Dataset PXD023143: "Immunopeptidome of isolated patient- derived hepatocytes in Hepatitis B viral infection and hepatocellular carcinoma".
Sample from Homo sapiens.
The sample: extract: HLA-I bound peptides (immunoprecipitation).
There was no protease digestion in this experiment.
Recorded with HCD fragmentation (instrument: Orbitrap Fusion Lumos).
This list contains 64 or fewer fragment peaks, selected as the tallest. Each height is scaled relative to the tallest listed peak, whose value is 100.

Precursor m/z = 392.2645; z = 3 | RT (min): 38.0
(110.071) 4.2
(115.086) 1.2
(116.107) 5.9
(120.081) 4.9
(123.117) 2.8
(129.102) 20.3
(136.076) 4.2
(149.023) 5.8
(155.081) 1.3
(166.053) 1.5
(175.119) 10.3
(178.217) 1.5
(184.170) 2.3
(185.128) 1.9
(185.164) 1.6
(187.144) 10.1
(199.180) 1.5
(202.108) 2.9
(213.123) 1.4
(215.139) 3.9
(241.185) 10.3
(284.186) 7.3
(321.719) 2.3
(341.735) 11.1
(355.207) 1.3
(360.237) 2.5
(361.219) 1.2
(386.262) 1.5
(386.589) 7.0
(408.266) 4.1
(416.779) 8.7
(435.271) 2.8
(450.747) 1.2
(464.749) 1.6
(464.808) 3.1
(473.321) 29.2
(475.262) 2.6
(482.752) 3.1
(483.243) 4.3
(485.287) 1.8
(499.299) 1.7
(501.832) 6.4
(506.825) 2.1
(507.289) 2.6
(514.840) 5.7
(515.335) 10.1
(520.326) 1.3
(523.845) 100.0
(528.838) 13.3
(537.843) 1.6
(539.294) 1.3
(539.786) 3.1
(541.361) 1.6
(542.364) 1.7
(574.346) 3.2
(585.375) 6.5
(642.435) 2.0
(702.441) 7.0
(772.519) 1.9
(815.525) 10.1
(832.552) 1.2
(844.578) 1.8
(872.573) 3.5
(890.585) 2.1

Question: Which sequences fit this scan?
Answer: KTILKRLFR
Probability: 0.99

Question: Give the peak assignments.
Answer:
ion	m/z
y1	175.119
y3	435.271
y5^2+	360.237
y6	832.552
y6^2+	416.779
y7^2+	473.321
y8^2+	523.845
y4-NH3	574.346
y5-NH3	702.441
y6-NH3	815.525
y6-NH3^2+	408.266
y7-NH3^2+	464.808
y8-H2O^2+	514.840
y8-NH3^2+	515.335
b2-NH3	213.123
prec-H2O^3+	386.262
prec-NH3^3+	386.589
int(TI-CO)	187.144
int(TI)	215.139
immonium F	120.081

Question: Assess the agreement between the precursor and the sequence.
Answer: A theoretical m/z of 392.2643 puts the error at +0.6 ppm.